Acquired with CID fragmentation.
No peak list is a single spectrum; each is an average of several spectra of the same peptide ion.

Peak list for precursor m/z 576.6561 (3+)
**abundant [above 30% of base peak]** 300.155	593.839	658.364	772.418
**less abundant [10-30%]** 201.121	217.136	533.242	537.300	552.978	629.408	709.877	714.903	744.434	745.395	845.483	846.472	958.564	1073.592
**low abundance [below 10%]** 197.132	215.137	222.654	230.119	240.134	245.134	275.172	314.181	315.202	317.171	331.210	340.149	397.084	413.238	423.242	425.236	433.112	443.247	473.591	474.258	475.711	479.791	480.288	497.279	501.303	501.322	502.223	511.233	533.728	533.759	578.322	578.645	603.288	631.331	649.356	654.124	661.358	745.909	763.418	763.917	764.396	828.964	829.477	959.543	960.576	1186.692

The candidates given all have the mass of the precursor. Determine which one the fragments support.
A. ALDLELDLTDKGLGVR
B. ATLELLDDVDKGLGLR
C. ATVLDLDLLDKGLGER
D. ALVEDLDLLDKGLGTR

A.

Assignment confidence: almost certain, 99%
What each peak is: 197.13 = internal LT-H2O | 215.14 = internal LT | 300.16 = b3 | 314.18 = y3-NH3 | 331.21 = y3 | 413.24 = b4 | 423.24 = y8(2+) | 443.25 = internal LDLT | 479.79 = y9(2+) | 480.29 = y9(2+) iso1 | 537.30 = y10(2+) | 552.98 = y15(3+) | 593.84 = y11(2+) | 629.41 = y6 | 649.36 = y12-H2O(2+) | 658.36 = y12(2+) | 714.90 = y13(2+) | 744.43 = y7 | 763.42 = y14-H2O(2+) | 763.92 = y14-H2O(2+) iso1 | 772.42 = y14(2+) | 828.96 = y15(2+) | 829.48 = y15(2+) iso1 | 845.48 = y8 | 846.47 = y8 iso1 | 958.56 = y9 | 1073.59 = y10 | 1186.69 = y11